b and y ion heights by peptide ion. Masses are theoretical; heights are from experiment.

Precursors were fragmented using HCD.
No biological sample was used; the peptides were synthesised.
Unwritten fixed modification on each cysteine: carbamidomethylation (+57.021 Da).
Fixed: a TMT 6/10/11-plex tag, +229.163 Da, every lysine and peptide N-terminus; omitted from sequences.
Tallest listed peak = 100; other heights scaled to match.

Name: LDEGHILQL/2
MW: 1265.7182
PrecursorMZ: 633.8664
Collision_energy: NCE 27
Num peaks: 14
260.16 21 y2
373.24 14 y3
391.21 63 b5^2
447.75 67 b6^2
458.28 5 b2
486.33 1 y4
504.29 60 b7^2
568.32 100 b8^2
587.32 3 b3
644.35 4 b4
781.40 24 b5
809.45 2 y7
894.49 25 b6
1007.57 24 b7

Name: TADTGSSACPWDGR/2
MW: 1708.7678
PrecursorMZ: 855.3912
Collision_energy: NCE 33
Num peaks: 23
175.12 7 y1
232.14 100 y2
331.22 12 b1
347.17 8 y3
402.26 7 b2
517.28 39 b3
618.33 5 b4
630.30 9 y5
675.35 4 b5
762.38 4 b6
790.33 2 y6
849.42 7 b7
861.37 2 y7
920.45 9 b8
948.40 2 y8
1035.43 2 y9
1080.48 16 b9
1092.45 4 y10
1193.50 18 y11
1308.53 3 y12
1379.56 4 y13
1478.64 12 b12
1535.66 2 b13

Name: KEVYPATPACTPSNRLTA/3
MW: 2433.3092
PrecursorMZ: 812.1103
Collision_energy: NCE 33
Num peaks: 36
191.10 2 y2
294.22 2 b1^2
358.74 29 b2^2
379.71 4 y7^2
408.27 49 b3^2
460.29 2 y4
489.80 100 b4^2
510.25 1 y9^2
538.33 23 b5^2
573.85 80 b6^2
587.43 5 b1
594.30 34 y11^2
624.37 95 b7^2
644.82 8 y12^2
661.36 4 y6
672.90 2 b8^2
708.42 12 b9^2
716.47 9 b2
728.86 6 y14^2
758.42 49 y7
788.43 10 b10^2
810.40 2 y15^2
815.54 17 b3
838.96 5 b11^2
859.46 18 y8
978.60 29 b4
1019.49 21 y9
1075.66 1 b5
1090.53 14 y10
1146.69 10 b6
1187.58 70 y11
1247.74 14 b7
1288.63 9 y12
1359.67 4 y13
1456.72 14 y14
1619.78 2 y15

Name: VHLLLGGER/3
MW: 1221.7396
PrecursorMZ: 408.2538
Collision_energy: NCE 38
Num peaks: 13
175.12 18 y1
233.65 23 b2^2
290.19 6 b3^2
304.16 1 y2
329.24 46 b1
361.18 3 y3
418.20 35 y4
466.30 100 b2
531.29 38 y5
579.38 14 b3
644.37 15 y6
692.47 1 b4
757.46 2 y7

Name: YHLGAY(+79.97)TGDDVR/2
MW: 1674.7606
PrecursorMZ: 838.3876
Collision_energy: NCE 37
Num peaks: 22
175.12 25 y1
274.19 100 y2
389.21 14 y3
393.23 28 b1
504.24 1 y4
507.74 3 b6^2
530.29 30 b2
561.26 2 y5
643.38 13 b3
644.28 2 b9^2
662.31 3 y6
700.40 6 b4
701.80 3 b10^2
771.44 4 b5
976.38 2 y8
1014.46 1 b6
1033.40 10 y9
1146.48 4 y10
1283.54 3 y11
1287.56 2 b9
1402.59 6 b10
1501.66 2 b11

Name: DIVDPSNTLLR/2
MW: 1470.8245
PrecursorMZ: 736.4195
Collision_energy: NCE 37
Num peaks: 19
175.12 17 y1
288.20 2 y2
345.20 24 b1
401.29 1 y3
458.28 14 b2
502.33 2 y4
557.35 10 b3
616.38 1 y5
672.38 72 b4
703.41 1 y6
800.46 100 y7
856.46 4 b6
915.49 3 y8
970.50 4 b7
1014.56 4 y9
1071.55 4 b8
1127.64 6 y10
1184.64 1 b9
1297.72 2 b10

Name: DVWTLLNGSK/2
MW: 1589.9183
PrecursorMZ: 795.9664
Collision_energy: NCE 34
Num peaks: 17
345.20 100 b1
376.28 41 y1
444.27 88 b2
463.31 12 y2
520.33 47 y3
630.34 53 b3
634.37 65 y4
731.39 59 b4
747.46 53 y5
844.48 47 b5
860.54 35 y6
957.56 35 b6
961.59 47 y7
1071.60 18 b7
1128.63 6 b8
1147.67 35 y8
1246.74 24 y9

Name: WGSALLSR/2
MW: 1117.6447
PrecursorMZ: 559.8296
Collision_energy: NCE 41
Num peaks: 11
175.12 86 y1
262.15 12 y2
375.24 6 y3
416.25 15 b1
488.32 5 y4
559.36 4 y5
631.34 100 b4
646.39 6 y6
703.41 34 y7
744.42 60 b5
857.51 10 b6

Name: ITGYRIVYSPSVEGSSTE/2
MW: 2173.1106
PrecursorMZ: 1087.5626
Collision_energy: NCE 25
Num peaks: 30
148.06 3 y1
249.11 16 y2
336.14 7 y3
343.25 40 b1
423.17 3 y4
444.30 16 b2
480.19 9 y5
501.32 5 b3
609.24 24 y6
641.87 7 b9^2
664.39 5 b4
690.40 2 b10^2
708.30 6 y7
733.91 9 b11^2
783.45 23 b12^2
795.34 1 y8
820.49 5 b5
847.97 100 b13^2
876.48 22 b14^2
892.39 42 y9
920.00 56 b15^2
933.57 7 b6
963.51 58 b16^2
979.42 24 y10
1014.04 60 b17^2
1032.64 21 b7
1142.48 7 y11
1195.70 20 b8
1282.74 19 b9
1565.89 3 b12